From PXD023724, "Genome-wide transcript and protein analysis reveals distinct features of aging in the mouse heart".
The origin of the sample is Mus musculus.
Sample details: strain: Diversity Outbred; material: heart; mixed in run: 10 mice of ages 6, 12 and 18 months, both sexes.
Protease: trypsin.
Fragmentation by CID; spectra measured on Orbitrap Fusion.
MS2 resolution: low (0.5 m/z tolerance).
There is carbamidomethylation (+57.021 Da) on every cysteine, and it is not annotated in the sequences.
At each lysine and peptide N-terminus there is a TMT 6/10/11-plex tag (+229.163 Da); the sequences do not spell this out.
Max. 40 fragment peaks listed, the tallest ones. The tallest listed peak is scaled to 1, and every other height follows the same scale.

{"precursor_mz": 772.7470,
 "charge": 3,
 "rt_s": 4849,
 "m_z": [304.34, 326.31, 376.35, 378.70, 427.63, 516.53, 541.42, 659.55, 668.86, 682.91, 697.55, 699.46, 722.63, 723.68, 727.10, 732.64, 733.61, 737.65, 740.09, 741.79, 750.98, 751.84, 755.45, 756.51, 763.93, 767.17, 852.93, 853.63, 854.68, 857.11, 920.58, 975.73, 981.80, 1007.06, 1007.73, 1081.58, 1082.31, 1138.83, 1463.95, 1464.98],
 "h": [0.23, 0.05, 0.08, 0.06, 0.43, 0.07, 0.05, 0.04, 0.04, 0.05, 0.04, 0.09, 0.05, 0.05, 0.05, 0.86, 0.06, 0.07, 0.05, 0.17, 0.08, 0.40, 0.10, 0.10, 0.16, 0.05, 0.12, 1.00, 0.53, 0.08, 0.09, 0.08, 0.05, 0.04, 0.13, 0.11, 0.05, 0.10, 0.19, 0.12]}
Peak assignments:
376.35,y(1) +K
659.55,y(3) +PW
378.70,y(4)++ +P
853.63,y(5) +P
427.63,y(5)++
668.86,y(10)++
1138.83,b(9)
682.91,b(11)++ +PE
1463.95,b(12) +V
732.64,b(12)++
920.58,y(15)-H2O++
1081.58,b(8) or y(7)
854.68,y(5) isotope
1464.98,b(12) isotope
Ranked matches:
- TQTTTM[+15.9949]ATGPEVPPPWK: almost certain
Modified residues: oxidation on M6
Mass error: -2.0 ppm
Share of listed intensity explained: 60%
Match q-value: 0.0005
Source protein: Titin (Ttn, A2ASS6)
Species: Mus musculus
Neutral mass: 2315.219 Da